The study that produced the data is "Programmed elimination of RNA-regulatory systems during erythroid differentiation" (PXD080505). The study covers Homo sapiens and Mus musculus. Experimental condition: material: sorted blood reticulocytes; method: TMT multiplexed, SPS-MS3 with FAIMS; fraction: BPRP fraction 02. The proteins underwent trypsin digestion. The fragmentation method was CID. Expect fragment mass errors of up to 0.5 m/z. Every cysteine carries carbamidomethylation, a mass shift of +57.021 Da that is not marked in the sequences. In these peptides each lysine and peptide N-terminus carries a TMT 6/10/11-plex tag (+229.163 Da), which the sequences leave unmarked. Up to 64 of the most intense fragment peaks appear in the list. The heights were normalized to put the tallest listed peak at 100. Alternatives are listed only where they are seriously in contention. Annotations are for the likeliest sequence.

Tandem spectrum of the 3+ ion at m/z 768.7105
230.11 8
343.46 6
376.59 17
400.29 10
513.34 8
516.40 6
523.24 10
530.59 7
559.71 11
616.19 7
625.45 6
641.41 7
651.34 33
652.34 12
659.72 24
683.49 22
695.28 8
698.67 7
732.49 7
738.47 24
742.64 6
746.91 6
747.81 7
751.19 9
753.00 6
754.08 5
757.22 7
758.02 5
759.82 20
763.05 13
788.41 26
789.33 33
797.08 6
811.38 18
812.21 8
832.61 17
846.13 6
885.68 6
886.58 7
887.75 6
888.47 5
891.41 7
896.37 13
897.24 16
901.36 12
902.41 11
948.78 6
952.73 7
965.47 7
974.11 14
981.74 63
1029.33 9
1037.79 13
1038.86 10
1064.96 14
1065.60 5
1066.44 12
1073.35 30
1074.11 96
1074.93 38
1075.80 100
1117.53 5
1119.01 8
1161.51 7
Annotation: nothing assigned
First choice: unassigned